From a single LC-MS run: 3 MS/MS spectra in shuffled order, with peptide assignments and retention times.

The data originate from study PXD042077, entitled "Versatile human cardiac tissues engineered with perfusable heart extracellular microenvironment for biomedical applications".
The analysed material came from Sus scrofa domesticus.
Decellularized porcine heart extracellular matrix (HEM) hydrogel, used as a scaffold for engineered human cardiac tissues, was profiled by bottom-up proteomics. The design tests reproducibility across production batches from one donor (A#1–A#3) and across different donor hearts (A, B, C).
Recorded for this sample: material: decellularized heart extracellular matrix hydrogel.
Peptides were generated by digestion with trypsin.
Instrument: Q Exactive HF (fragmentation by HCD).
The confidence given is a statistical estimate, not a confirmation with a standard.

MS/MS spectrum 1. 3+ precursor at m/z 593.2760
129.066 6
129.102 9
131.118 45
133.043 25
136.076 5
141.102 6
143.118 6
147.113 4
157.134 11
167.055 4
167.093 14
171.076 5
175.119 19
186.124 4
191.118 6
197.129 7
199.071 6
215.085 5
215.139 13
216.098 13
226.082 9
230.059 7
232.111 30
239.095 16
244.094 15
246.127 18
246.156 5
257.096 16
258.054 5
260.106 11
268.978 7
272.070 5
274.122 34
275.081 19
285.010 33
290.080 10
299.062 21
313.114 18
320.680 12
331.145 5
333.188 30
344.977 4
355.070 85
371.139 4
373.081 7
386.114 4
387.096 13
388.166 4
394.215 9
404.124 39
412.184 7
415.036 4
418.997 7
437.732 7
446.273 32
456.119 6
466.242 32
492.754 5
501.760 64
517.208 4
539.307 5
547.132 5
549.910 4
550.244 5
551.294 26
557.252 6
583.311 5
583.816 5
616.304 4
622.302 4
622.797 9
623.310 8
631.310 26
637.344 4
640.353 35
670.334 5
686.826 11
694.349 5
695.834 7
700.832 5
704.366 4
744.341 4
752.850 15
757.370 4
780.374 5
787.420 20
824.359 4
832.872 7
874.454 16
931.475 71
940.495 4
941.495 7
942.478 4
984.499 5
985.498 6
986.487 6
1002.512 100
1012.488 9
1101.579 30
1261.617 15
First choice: LC[Carbamidomethyl]NEC[Carbamidomethyl]VAGSFH[Carbamidomethyl]LSAR
Est. probability: 90%
Peak labels: y1 175.119, y2 246.156, y3 333.188, y4 446.273, y5 640.353, y5++ 320.680, y6 787.420, y6++ 394.215, y7 874.454, y7++ 437.732, y8 931.475, y8++ 466.242, y9 1002.512, y9++ 501.760, y10 1101.579, y10++ 551.294, y11 1261.617, y11++ 631.310, y12++ 695.834, y13++ 752.850, y14++ 832.872, b2 274.122, b3 388.166, b4 517.208, y9-H2O 984.499, y9-H2O++ 492.754, y11-H2O++ 622.302, y11-NH3++ 622.797, y12-H2O++ 686.826, y13-NH3++ 744.341, y14-NH3++ 824.359, b3-NH3 371.139, a2 246.127, internal AG 129.066, internal AGS 216.098, internal NE-H2O 226.082, internal C[Carbamidomethyl]V-CO 232.111, internal NE 244.094, internal C[Carbamidomethyl]V 260.106, internal EC[Carbamidomethyl]-H2O 272.070, internal C[Carbamidomethyl]N 275.081, internal EC[Carbamidomethyl] 290.080, internal C[Carbamidomethyl]VA 331.145, internal C[Carbamidomethyl]NE-H2O 386.114, internal C[Carbamidomethyl]NE 404.124, imm. C(cam) 133.043
Retention time: 33.1 min

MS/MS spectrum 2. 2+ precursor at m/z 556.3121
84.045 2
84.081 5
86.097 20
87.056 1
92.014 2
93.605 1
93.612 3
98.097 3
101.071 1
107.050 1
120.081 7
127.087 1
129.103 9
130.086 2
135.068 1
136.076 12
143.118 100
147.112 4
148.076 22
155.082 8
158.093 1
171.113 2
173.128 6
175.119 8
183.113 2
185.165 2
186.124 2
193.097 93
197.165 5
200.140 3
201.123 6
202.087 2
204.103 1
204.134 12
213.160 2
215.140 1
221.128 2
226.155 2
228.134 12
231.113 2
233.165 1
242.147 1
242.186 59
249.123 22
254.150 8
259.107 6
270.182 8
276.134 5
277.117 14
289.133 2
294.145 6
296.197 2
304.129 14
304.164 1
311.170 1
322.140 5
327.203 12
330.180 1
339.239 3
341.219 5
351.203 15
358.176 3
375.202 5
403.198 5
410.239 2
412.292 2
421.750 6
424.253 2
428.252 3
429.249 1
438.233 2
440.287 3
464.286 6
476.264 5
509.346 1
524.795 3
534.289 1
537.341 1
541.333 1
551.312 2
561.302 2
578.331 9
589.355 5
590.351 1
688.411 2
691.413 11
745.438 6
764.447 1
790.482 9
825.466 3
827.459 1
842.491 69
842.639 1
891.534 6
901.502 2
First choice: [Carbamidomethyl]-YTVINLFGK
Est. probability: 90%
Peak labels: y1 147.112, y2 204.134, y3 351.203, y4 464.286, y5 578.331, y6 691.413, y7 790.482, y8 891.534, b2 322.140, b4 534.289, y1-H2O 129.103, y1-NH3 130.086, y2-H2O 186.124, y5-NH3 561.302, b2-H2O 304.129, b3-H2O 403.198, a1 193.097, a2 294.145, internal VIN 327.203, internal INL 341.219, internal NLF 375.202, internal TVIN 428.252, internal VINL 440.287, imm. K-NH3 84.081, imm. L/I 86.097, imm. N 87.056, imm. F 120.081, imm. Y 136.076
Retention time: 42.3 min

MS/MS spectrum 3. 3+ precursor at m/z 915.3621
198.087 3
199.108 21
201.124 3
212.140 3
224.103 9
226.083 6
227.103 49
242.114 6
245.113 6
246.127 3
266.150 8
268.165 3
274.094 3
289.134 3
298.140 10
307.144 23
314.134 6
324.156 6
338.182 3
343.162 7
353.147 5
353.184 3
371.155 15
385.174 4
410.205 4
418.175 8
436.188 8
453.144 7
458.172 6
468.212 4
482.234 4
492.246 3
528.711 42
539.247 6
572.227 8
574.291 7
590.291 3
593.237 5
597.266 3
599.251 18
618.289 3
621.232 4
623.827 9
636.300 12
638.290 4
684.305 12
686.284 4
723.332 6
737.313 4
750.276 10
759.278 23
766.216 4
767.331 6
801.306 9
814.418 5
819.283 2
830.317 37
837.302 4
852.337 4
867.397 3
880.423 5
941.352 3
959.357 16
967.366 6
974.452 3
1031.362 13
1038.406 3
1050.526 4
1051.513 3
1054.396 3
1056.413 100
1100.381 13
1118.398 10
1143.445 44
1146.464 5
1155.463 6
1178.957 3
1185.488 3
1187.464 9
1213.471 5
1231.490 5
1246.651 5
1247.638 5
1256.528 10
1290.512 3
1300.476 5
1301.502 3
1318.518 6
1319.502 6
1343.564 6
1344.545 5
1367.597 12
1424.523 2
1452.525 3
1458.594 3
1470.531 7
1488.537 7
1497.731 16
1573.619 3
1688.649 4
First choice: GSPEPPASGEM[Oxidation]DDN[Deamidated]SLSPEAC[Carbamidomethyl]YEC[Carbamidomethyl]K
Est. probability: 95%
Peak labels: y2 307.144, y3 436.188, y4 599.251, y5 759.278, y6 830.317, y7 959.357, y8++ 528.711, y9 1143.445, y9++ 572.227, y10 1256.528, y11 1343.564, y12 1458.594, y13 1573.619, y21++ 1187.464, b3 242.114, b4 371.155, b5 468.212, b7 636.300, b8 723.332, b15 1488.537, b17 1688.649, y2-H2O 289.134, y3-H2O 418.175, y7-H2O 941.352, y21-CH4SO++ 1155.463, y21-NH3++ 1178.957, b3-H2O 224.103, b4-H2O 353.147, b7-H2O 618.289, b15-H2O 1470.531, a4 343.162, internal PE-CO 199.108, internal SL 201.124, internal PE 227.103, internal PPA 266.150, internal PEA 298.140, internal SPE 314.134, internal PEP 324.156, internal PPAS 353.184, internal SPEA 385.174, internal PPASG 410.205, internal C[Carbamidomethyl]YE 453.144, internal PEAC[Carbamidomethyl] 458.172, internal PEPPA 492.246, internal PPASGE 539.247, internal PEAC[Carbamidomethyl]Y 621.232, internal PEAC[Carbamidomethyl]YE 750.276
Retention time: 34.3 min